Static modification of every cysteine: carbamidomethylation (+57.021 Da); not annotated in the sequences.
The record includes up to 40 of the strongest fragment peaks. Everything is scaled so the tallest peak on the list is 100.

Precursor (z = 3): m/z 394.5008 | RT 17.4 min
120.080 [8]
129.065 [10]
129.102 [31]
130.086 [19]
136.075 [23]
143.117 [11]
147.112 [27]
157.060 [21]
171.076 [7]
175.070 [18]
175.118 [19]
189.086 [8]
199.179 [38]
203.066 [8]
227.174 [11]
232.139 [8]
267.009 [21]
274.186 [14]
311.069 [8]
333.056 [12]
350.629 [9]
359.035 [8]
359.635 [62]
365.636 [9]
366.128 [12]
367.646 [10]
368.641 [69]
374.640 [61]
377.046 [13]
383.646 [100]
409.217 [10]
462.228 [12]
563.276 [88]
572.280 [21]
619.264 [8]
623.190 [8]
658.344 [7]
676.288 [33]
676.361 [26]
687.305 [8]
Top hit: SDSSMDHFQK
Confidence in the match: 40%
Precursor neutral mass: 1180.481 Da
Explained peaks: y1+ at 147.11, b2+ at 203.07, b6+ at 623.19, y1-H2O+ at 129.10, y1-NH3+ at 130.09, a2+ at 175.07, immonium F at 120.08

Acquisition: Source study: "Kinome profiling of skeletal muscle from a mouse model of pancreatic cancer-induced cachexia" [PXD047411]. The sample was sourced from Mus musculus. Sample details: strain: C57BL/6J; material: quadriceps muscle; extract: multiplexed kinase inhibitor bead enrichment. Enzyme used for proteolysis: trypsin. The mass spectrometer used was Q Exactive HF, with HCD as the fragmentation method.